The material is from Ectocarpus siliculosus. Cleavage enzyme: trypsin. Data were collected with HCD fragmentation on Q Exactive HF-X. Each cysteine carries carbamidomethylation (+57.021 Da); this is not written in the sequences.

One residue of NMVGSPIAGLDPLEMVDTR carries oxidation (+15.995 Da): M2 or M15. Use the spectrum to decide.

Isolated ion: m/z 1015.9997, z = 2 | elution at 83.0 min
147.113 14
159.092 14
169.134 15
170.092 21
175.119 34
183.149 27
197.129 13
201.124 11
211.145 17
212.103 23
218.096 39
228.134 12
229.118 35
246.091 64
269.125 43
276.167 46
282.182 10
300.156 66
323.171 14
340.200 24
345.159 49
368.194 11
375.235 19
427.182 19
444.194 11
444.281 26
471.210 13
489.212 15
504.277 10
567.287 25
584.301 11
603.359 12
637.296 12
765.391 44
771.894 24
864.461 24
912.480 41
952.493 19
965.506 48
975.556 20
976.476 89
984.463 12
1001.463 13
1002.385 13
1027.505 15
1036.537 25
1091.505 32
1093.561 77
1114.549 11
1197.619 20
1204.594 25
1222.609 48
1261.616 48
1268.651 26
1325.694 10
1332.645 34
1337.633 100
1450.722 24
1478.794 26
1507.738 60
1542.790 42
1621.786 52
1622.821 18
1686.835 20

The modified residue is M15: NMVGSPIAGLDPLEM(+15.99)VDTR. Take b2 at 246.091, b3 at 345.159 and y8 at 976.476: this evidence fits M15 and not M2.

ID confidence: very strong
Interpreted peaks: 976.48 y8, 246.09 b2, 345.16 b3, 1261.62 y11, 276.17 y2, 1542.79 y14, 912.48 y8-CH4SO, 218.10 a2, 1332.65 y12, 175.12 y1, 1091.51 y9, 1478.79 y14-CH4SO, 1268.65 y12-CH4SO, 1204.59 y10, 771.89 y14^2, 1686.84 y16, 1197.62 y11-CH4SO, 489.21 b5, 1027.51 y9-CH4SO, 637.30 y5, 282.18 int. PIA